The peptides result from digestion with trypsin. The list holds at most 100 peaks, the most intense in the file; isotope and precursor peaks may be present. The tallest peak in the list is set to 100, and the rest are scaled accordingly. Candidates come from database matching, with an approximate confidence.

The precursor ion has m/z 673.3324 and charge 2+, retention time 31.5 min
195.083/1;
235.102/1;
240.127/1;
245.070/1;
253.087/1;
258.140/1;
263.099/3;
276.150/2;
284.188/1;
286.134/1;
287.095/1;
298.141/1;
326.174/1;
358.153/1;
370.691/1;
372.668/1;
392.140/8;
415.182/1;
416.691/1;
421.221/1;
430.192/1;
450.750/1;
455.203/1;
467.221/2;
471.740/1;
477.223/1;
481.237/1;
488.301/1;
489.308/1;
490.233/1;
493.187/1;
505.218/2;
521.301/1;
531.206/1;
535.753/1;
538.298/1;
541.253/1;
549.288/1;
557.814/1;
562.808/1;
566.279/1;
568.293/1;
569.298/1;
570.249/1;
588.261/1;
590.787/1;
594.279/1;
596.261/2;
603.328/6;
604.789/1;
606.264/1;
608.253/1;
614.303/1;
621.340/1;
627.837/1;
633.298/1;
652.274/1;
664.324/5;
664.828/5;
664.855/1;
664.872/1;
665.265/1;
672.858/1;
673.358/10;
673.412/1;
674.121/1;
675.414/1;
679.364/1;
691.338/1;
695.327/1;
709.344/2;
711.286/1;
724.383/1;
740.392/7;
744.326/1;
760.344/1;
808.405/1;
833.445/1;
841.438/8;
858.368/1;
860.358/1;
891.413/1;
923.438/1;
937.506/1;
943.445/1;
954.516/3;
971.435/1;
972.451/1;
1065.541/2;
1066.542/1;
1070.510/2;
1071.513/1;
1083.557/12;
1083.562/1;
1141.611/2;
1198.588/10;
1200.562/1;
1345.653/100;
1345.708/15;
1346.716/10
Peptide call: FDELTHDLVEK
P(correct): 0.99
Alternatives: nothing close
Modifications: none
Formula: C60H92N14O21
Precursor mass error: -4.4 ppm
Bonds covered: 9 of 10
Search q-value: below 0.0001
Order not fixed by the main ion series: E10-K11
Fragment ions:
ion	m/z
a2	235.102
y2-H2O	258.140
b2	263.099
y2	276.150
y6(2+)	370.691
b3	392.140
y7(2+)	421.221
int(LTHD)	467.221
b8-H2O(2+)	477.223
int(ELTH)	481.237
y4	488.301
b4	505.218
b9(2+)	535.753
b5-H2O	588.261
y10-H2O(2+)	590.787
y5	603.328
b5	606.264
precursor-H2O(2+)	664.324
precursor-H2O(2+)+i	664.828
y6	740.392
y7	841.438
b7	858.368
y8-NH3	937.506
a8	943.445
y8	954.516
b8	971.435
y9-H2O	1065.541
y9-H2O+i	1066.542
b9	1070.510
b9+i	1071.513
y9	1083.557
y10	1198.588
precursor	1345.653